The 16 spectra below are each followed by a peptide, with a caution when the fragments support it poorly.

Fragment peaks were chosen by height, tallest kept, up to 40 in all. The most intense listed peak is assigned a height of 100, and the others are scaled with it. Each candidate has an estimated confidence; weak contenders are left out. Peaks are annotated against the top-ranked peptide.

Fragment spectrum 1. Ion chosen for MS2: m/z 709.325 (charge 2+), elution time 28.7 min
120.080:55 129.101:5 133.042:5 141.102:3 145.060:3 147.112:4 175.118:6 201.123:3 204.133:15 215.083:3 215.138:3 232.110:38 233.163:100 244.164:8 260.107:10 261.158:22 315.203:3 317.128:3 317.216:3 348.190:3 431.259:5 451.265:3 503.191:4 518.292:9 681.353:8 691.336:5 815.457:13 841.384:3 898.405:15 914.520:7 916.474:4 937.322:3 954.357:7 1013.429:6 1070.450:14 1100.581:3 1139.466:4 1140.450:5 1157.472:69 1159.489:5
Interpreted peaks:
147.112: y1+ +K
204.133: y2+ +G
317.216: y3+ +I
431.259: y4+ +N
518.292: y5+ +S
681.353: y6+ +Y
841.384: y7+ +C[Carbamidomethyl]
898.405: y8+ +G
1013.429: y9+ +N[Deamidated]
1070.450: y10+ +G
1157.472: y11+ +S
261.158: b2+ +FI
348.190: b3+ +S
129.101: y1-H2O+
1139.466: y11-H2O+
1140.450: y11-NH3+
233.163: a2+
145.060: SG internal
201.123: IS internal
120.080: imm F
133.042: imm C(cam)
Best hit: FISGN[Deamidated]GC[Carbamidomethyl]YSNIGK
Est. probability: 99%
Protein's organism: Caenorhabditis elegans; Order not shown by the fragments: F1-I2

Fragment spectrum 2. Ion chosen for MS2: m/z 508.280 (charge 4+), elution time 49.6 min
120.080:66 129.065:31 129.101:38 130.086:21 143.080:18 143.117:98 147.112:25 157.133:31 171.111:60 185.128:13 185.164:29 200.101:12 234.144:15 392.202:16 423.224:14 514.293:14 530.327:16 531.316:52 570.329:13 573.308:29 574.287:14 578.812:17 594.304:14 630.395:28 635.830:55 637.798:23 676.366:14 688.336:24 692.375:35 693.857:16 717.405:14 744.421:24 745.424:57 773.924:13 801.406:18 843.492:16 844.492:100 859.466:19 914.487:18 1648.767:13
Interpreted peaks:
147.112: y1+ +K
234.144: y2+ +S
531.316: y5+ +PSI
773.924: y15++
859.466: y17++ +GN
573.308: y17+++
129.065: b2+ +GA
200.101: b3+ +A
693.857: b15++
129.101: y1-H2O+
130.086: y1-NH3+
514.293: y5-NH3+
Best hit: GAAIGNDGLGKPIIALPSISK + a calcium ion in place of two protons (+37.947 Da) (site open)
Est. probability: 40%

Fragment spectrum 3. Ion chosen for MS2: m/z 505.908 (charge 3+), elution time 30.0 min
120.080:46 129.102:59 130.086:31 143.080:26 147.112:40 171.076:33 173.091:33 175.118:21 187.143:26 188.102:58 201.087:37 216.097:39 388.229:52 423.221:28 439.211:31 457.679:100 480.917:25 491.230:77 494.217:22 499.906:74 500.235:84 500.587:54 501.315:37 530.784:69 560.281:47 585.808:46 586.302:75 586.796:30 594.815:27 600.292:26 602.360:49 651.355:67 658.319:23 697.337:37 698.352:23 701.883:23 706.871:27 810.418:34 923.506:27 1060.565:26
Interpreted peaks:
175.118: y1+ +R
388.229: y3+ +VN
501.315: y4+ +L
602.360: y5+ +T
658.319: y11++
439.211: y11+++
201.087: b2+ +AE
457.679: b8++
173.091: a2+
499.906: p-H2O+++
500.235: p-NH3+++
120.080: imm F
Best hit: AEVKFEGDTLVNR plus a calcium ion in place of two protons (+37.947 Da), site not determined
Est. probability: 40%

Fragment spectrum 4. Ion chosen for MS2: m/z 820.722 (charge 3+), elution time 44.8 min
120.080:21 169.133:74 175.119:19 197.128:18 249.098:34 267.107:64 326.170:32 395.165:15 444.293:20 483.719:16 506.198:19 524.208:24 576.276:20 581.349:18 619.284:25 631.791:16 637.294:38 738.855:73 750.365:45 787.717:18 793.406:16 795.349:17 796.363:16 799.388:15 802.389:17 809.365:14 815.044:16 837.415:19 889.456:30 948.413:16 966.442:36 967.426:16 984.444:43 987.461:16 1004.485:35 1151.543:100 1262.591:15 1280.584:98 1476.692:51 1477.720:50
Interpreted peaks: -
Best hit: no confident match

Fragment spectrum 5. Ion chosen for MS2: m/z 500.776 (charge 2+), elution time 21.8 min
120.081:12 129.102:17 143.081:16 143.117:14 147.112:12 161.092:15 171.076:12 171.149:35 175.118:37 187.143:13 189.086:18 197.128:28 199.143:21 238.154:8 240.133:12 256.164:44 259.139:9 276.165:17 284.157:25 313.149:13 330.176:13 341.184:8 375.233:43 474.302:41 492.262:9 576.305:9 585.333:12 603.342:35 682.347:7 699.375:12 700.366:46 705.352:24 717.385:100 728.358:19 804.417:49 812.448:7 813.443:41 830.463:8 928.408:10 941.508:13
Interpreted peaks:
175.118: y1+ +R
276.165: y2+ +T
375.233: y3+ +V
474.302: y4+ +V
603.342: y5+ +E
717.385: y6+ +N
830.463: y7+ +I
171.076: b2+ +ST[Dehydrated]
284.157: b3+ +I
259.139: y2-NH3+
585.333: y5-H2O+
699.375: y6-H2O+
813.443: y7-NH3+
143.081: a2+
256.164: a3+
492.262: p-NH3++
171.149: VV-CO internal
197.128: T[Dehydrated]I internal
199.143: VV internal
Best hit: ST[Dehydrated]INEVVTR
Est. probability: 45%
Other contenders: S[Dehydrated]TINEVVTR [30%]; STINE[Dehydrated]VVTR [10%]
Positional isomers that this scan does not fully resolve.

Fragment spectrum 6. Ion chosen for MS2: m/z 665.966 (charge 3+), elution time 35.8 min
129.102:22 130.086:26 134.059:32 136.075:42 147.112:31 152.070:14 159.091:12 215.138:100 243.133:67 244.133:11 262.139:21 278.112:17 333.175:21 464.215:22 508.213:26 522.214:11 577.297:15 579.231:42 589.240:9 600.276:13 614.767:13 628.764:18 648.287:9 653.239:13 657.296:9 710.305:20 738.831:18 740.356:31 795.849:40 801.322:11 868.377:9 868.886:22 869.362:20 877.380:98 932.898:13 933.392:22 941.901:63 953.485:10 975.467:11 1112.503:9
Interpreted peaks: -
Best hit: no peptide assigned

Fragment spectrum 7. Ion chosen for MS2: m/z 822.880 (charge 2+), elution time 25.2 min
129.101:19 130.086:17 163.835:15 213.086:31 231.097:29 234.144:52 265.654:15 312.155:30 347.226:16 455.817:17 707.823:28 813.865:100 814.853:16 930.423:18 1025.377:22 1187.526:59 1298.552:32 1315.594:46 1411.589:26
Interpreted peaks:
234.144: y2+ +SK
347.226: y3+ +L
1187.526: y10+
1315.594: y11+ +Q
707.823: y12++ +V
231.097: b2+ +ET
1298.552: b11+
1411.589: b12+ +L
129.101: y1-H2O+
130.086: y1-NH3+
213.086: b2-H2O+
312.155: b3-H2O+
813.865: p-H2O++
Best hit: ETVQSESNQIC[Carbamidomethyl]LSK with a sodium ion in place of a proton (+21.982 Da) (unlocalised)
Est. probability: 40%

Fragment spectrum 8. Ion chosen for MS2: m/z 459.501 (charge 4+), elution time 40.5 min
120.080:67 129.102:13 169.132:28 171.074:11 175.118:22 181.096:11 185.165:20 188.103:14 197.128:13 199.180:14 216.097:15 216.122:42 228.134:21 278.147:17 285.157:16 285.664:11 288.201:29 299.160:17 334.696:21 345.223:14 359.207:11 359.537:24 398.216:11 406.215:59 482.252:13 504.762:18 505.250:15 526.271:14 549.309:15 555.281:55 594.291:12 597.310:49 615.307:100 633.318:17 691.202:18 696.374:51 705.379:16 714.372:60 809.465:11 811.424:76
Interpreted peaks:
175.118: y1+ +R
288.201: y2+ +I
615.307: y5+ +DT[Dehydrated]E
714.372: y6+ +V
811.424: y7+ +P
406.215: y7++
398.216: b3+ +FLH
526.271: b4+ +Q
597.310: b5+ +A
299.160: b5++
696.374: b6+ +V
809.465: b7+ +L
505.250: y9-NH3++
169.132: PV-CO internal
188.103: NT-CO internal
197.128: PV internal
216.097: NT internal
228.134: LN internal
120.080: imm F
Best hit: FLHQAVLNTPVDT[Dehydrated]EIR
Est. probability: 45%
Other contenders: FLHQAVLNTPVD[Dehydrated]TEIR [25%]; FLHQAVLNTPVDTE[Dehydrated]IR [20%]
Positional isomers that this scan does not fully resolve.
Protein's organism: Caenorhabditis elegans

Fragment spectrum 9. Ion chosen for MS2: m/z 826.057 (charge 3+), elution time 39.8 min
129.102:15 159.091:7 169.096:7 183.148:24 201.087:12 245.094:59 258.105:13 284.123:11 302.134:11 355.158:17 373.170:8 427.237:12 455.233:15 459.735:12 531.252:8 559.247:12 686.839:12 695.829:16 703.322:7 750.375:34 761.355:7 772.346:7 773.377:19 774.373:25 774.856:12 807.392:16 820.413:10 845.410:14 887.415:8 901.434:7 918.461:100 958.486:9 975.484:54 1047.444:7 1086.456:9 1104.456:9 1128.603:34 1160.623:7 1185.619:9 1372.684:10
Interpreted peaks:
750.375: y6+
918.461: y8+ +PA
459.735: y8++
1128.603: y10+ +PL
1372.684: y12+ +PM[Oxidation]
686.839: y12++
887.415: y16++
201.087: b2+ +AE
302.134: b3+ +T
373.170: b4+ +A
559.247: b5+ +W
1104.456: b11+
129.102: y1-H2O+
901.434: y8-NH3+
284.123: b3-H2O+
355.158: b4-H2O+
1086.456: b11-H2O+
531.252: a5+
169.096: PA internal
245.094: PM[Oxidation] internal
455.233: PM[Oxidation]PL internal
159.091: imm W
Best hit: AETAWGSGD[Carbamidomethyl]ATPM[Oxidation]PLPAPTNQYK
Est. probability: 35%

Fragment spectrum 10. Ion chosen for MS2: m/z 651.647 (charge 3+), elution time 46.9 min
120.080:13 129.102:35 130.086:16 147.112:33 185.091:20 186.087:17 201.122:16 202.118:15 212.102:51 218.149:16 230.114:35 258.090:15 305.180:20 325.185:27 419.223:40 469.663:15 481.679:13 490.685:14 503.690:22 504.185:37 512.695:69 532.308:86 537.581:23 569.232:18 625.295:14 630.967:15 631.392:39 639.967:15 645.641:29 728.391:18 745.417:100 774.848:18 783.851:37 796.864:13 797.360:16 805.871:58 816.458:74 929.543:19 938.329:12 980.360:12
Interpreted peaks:
147.112: y1+ +K
218.149: y2+ +A
305.180: y3+ +S
419.223: y4+ +N
532.308: y5+ +L
745.417: y7+ +NV
816.458: y8+ +A
929.543: y9+ +L
805.871: y15++
537.581: y15+++
230.114: b2+ +QT
129.102: y1-H2O+
130.086: y1-NH3+
201.122: y2-NH3+
728.391: y7-NH3+
796.864: y15-H2O++
797.360: y15-NH3++
212.102: b2-H2O+
325.185: b3-H2O+
202.118: a2+
645.641: p-H2O+++
186.087: AN internal
258.090: PC[Carbamidomethyl] internal
Best hit: QTIPC[Carbamidomethyl]EGTDLANVLNSAK and a sodium ion in place of a proton (+21.982 Da), position not fixed by the fragments
Est. probability: 90%
Protein's organism: Caenorhabditis elegans

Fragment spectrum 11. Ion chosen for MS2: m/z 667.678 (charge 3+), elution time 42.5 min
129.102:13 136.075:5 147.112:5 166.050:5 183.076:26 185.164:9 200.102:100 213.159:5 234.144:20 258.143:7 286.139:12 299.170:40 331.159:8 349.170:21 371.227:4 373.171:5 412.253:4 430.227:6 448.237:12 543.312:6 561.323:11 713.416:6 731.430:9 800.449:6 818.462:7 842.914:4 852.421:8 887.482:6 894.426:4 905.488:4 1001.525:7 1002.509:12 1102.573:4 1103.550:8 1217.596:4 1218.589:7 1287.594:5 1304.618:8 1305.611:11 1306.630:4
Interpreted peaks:
147.112: y1+ +K
234.144: y2+ +S
349.170: y3+ +D
448.237: y4+ +V
561.323: y5+ +L
731.430: y7+ +GL
818.462: y8+ +S
905.488: y9+ +S
1002.509: y10+ +N[Ammonia-loss]
1103.550: y11+ +T
1218.589: y12+ +D
1305.611: y13+ +S
200.102: b2+ +AQ
299.170: b3+ +V
412.253: b4+ +L
129.102: y1-H2O+
331.159: y3-H2O+
430.227: y4-H2O+
543.312: y5-H2O+
713.416: y7-H2O+
800.449: y8-H2O+
887.482: y9-H2O+
1287.594: y13-H2O+
842.914: y17-H2O++
183.076: b2-NH3+
185.164: VL-CO internal
213.159: VL internal
258.143: GLS internal
371.227: SGLL internal
373.171: GLSD internal
Best hit: AQVLNGLSDTN[Ammonia-loss]SSGLLVDSK
Est. probability: 70%

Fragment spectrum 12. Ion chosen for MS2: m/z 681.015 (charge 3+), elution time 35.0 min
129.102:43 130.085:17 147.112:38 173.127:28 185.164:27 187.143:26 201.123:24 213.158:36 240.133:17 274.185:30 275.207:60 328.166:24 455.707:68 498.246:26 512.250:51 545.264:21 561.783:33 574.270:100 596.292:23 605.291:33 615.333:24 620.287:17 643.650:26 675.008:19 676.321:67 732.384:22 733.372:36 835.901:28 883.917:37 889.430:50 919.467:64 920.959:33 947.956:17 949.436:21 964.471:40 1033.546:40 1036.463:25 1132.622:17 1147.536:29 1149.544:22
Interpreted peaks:
147.112: y1+ +K
275.207: y2+ +K
620.287: y5+ +DDD
733.372: y6+ +I
919.467: y8+ +SV
835.901: y15++
920.959: y17++ +GL
964.471: y18++ +S
201.123: b2+ +LS
455.707: b9++
512.250: b10++ +L
561.783: b11++ +V
605.291: b12++ +S
883.917: b17++
947.956: b18++ +K
129.102: y1-H2O+
130.085: y1-NH3+
240.133: b3-H2O+
596.292: b12-H2O++
173.127: a2+
675.008: p-H2O+++
185.164: LV-CO internal
213.158: LV internal
Best hit: LSGLGHAHDLVSVIDDDKK with a sodium ion in place of a proton (+21.982 Da) (unlocalised)
Est. probability: 90%
Protein's organism: Caenorhabditis elegans

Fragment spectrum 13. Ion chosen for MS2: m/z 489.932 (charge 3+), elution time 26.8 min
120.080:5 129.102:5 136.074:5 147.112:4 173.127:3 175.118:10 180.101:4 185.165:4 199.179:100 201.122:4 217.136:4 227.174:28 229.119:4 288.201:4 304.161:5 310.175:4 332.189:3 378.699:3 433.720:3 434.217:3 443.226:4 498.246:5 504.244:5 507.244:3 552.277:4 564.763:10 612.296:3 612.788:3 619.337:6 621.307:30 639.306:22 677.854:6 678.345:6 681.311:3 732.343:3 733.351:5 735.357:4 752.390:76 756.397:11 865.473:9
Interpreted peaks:
175.118: y1+ +R
288.201: y2+ +I
619.337: y5+ +ETT
310.175: y5++
756.397: y6+ +H
378.699: y6++
507.244: y8++ +EQ
564.763: y9++ +N[Deamidated]
621.307: y10++ +L
677.854: y11++ +I
227.174: b2+ +II
433.720: y7-H2O++
434.217: y7-NH3++
498.246: y8-H2O++
612.296: y10-H2O++
612.788: y10-NH3++
199.179: a2+
201.122: LN[Deamidated]-CO internal
229.119: LN[Deamidated] internal
Best hit: IILN[Deamidated]EQHETTIR
Est. probability: 85%
Other contenders: IILNEQ[Deamidated]HETTIR [15%]
Positional isomers that this scan does not fully resolve.
Protein's organism: Caenorhabditis elegans; Order not shown by the fragments: E5-Q6, E8-T10

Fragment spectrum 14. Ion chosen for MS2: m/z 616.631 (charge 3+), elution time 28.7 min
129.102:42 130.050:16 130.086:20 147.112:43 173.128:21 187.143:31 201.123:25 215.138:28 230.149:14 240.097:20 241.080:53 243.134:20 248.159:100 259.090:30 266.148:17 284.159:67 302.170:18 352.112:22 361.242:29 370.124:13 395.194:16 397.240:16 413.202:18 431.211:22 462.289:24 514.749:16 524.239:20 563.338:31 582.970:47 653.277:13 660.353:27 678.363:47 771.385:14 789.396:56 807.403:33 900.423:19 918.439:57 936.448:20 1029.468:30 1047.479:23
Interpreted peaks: -
Best hit: no reliable match

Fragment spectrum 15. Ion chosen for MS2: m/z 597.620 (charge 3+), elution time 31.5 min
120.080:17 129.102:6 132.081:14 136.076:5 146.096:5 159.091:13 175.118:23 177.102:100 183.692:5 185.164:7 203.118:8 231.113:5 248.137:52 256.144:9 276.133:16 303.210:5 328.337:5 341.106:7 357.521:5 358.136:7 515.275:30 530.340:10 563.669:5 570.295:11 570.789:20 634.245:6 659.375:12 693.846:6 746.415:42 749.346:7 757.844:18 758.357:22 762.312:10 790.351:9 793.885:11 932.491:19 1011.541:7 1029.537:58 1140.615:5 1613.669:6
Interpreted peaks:
175.118: y1+ +R
303.210: y2+ +K
530.340: y4+ +NI
659.375: y5+ +E
746.415: y6+ +S
932.491: y7+ +W
1029.537: y8+ +P
515.275: y8++
693.846: y11++ +NDQ
758.357: y12++ +E
793.885: y13++ +A
276.133: b2+ +[Carbamidomethyl]-FA
634.245: b5+ +END
762.312: b6+ +Q
1011.541: y8-H2O+
570.295: y9-H2O++
570.789: y9-NH3++
749.346: y12-H2O++
177.102: a1+
248.137: a2+
358.136: NDQ internal
120.080: imm F
159.091: imm W
Best hit: [Carbamidomethyl]-FAENDQPWSENIKR
Est. probability: 85%
Protein's organism: Caenorhabditis elegans; Order not shown by the fragments: N4-D5, N11-I12

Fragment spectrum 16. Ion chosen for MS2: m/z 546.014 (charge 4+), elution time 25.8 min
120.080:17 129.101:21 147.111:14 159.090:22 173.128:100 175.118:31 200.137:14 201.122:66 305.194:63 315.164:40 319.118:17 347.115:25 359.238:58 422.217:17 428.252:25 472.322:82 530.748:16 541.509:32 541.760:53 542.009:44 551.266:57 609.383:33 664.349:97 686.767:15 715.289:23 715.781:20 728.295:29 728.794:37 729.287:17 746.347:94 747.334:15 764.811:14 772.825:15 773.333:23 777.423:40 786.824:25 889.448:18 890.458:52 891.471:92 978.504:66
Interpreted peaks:
175.118: y1+ +R
359.238: y3+ +IA
472.322: y4+ +L
609.383: y5+ +H
305.194: y5++
686.767: b11++
786.824: b13++ +TV
728.295: b12-H2O++
728.794: b12-NH3++
541.509: p-H2O++++
541.760: p-NH3++++
542.009: p-NH3++++ 13C
Best hit: QIQEHEQNTPETVHLIAR and a calcium ion in place of two protons (+37.947 Da), position not fixed by the fragments
Est. probability: 40%

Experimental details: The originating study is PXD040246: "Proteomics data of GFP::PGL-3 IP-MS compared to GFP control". Source organism: Caenorhabditis elegans. The sample: material: embryos; treatment: heat stress (26 °C); extract: GFP-Trap immunoprecipitation. Proteolytic enzyme: trypsin. Acquired on Orbitrap Exploris 480 with HCD.